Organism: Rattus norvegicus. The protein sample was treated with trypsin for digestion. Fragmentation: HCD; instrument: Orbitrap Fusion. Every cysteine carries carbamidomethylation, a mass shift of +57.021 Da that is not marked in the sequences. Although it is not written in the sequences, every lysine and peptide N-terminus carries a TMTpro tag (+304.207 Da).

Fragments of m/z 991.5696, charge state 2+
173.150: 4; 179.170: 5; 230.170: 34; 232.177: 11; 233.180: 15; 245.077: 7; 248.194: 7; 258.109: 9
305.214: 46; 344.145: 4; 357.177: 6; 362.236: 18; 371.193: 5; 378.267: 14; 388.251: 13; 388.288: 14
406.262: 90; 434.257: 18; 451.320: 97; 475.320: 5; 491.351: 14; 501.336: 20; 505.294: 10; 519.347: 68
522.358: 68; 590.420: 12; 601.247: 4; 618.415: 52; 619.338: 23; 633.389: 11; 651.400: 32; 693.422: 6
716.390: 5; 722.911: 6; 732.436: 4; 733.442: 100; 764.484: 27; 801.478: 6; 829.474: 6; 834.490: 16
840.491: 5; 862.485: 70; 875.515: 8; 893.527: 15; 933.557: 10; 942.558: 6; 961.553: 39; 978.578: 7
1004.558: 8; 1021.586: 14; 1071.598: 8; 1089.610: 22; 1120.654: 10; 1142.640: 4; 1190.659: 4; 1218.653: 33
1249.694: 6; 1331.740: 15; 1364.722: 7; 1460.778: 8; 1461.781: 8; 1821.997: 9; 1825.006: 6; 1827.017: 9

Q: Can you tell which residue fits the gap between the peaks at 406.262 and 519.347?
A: That is a gap of 113.085, so it matches leucine or isoleucine (L/I) (residue mass 113.084).

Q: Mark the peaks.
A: y1 +K (451.320); y2 +A (522.358); y3 +E (651.400); y4 +L (764.484); y5 +E (893.527); y6 +Q (1021.586); y7 +V (1120.654); y8 +E (1249.694); y9 +D (1364.722); b1 +T (406.262); b2 +L (519.347); b3 +V (618.415); b4 +D (733.442); b5 +E (862.485); b6 +V (961.553); b7 +Q (1089.610); b8 +E (1218.653); b9 +L (1331.740); b10 +E (1460.778); y3-18 (633.389); y5-18 (875.515); y6-17 (1004.558); b2-18 (501.336); b7-18 (1071.598); a1 (378.267); a2 (491.351); a3 (590.420); a5 (834.490); a6 (933.557); a8 (1190.659); int DE (245.077); int QE (258.109); int VDE (344.145); int EVQ (357.177); int QEL (371.193); tag ion (305.214); b10 isotope (1461.781)

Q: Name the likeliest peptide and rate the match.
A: TLVDEVQELEAK
Confidence in the match: 99%

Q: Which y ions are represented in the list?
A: y1, y2, y3, y4, y5, y6, y7, y8 and y9.